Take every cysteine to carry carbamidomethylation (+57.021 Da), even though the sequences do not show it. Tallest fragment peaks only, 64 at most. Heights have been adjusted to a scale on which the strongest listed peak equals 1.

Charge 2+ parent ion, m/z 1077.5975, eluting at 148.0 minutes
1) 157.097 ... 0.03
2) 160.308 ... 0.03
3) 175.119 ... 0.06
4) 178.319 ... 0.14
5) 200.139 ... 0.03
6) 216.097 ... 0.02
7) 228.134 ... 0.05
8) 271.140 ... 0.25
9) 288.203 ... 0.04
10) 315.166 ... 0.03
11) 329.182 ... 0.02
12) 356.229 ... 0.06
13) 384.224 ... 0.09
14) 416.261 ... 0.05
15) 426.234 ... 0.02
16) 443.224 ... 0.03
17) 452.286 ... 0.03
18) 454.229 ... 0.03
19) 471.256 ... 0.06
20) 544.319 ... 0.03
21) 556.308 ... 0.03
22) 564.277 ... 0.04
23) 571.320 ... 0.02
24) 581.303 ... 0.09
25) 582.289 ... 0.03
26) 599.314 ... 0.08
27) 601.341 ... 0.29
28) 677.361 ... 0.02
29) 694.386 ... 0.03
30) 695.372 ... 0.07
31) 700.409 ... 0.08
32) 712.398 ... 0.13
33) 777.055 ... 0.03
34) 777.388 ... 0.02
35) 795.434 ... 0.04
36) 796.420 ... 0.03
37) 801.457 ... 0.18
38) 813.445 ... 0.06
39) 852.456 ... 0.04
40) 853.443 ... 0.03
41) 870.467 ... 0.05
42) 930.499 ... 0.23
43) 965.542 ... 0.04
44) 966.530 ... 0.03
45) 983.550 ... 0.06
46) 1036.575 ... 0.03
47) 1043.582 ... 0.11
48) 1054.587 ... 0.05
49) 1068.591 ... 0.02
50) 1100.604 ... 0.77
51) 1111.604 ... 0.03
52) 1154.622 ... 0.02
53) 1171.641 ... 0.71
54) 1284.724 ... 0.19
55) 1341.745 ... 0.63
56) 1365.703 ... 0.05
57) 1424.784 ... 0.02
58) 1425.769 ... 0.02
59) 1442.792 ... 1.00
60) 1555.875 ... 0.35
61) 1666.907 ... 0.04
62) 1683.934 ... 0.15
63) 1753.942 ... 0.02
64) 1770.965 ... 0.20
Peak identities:
m/z 1442.792: y14+
m/z 1100.604: y10+
m/z 1171.641: y11+
m/z 1341.745: y13+
m/z 1555.875: y15+
m/z 601.341: y5+
m/z 271.140: b3+
m/z 930.499: y8+
m/z 1770.965: y17+
m/z 1284.724: y12+
m/z 801.457: y7+
m/z 1683.934: y16+
m/z 712.398: b7+
m/z 1043.582: y9+
m/z 384.224: b4+
m/z 581.303: b6-H2O+
m/z 599.314: b6+
m/z 700.409: y6+
m/z 695.372: b7-NH3+
m/z 356.229: a4+
m/z 471.256: b5+
m/z 813.445: b8+
m/z 983.550: b10+
m/z 175.119: y1+
m/z 228.134: int NL
m/z 870.467: b9+
m/z 416.261: y3+
m/z 1054.587: b11+
m/z 1666.907: y16-NH3+
m/z 852.456: b9-H2O+
m/z 965.542: b10-H2O+
m/z 288.203: y2+
m/z 795.434: b8-H2O+
m/z 544.319: y4+
m/z 1036.575: b11-H2O+
m/z 582.289: b6-NH3+
m/z 694.386: b7-H2O+
m/z 966.530: b10-NH3+
m/z 443.224: int NLSQ
m/z 1111.604: b12+
m/z 796.420: b8-NH3+
m/z 200.139: int NL-CO
m/z 315.166: int NLS
m/z 454.229: b5-NH3+
m/z 157.097: b2+
m/z 853.443: b9-NH3+
m/z 1425.769: y14-NH3+
m/z 1753.942: y17-NH3+
m/z 1068.591: parent-H2O++
m/z 216.097: int SQ
m/z 329.182: int LSQ
m/z 571.320: a6+
m/z 1424.784: y14-H2O+
m/z 1154.622: y11-NH3+
Peptide: GVNLSQITGLAGLETVGQQLR (confidence 0.99)
Mods: none | Molecular formula: C92H160N28O31 | Monoisotopic mass: 2153.1804 Da | Explained intensity: 94% | Order not fixed by the main ion series: G1-V2

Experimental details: The sample: organism: Homo sapiens; method: Orbitrap Fusion Lumos, trypsin digest, EThcD. Digestion enzyme: trypsin. Fragmentation: HCD.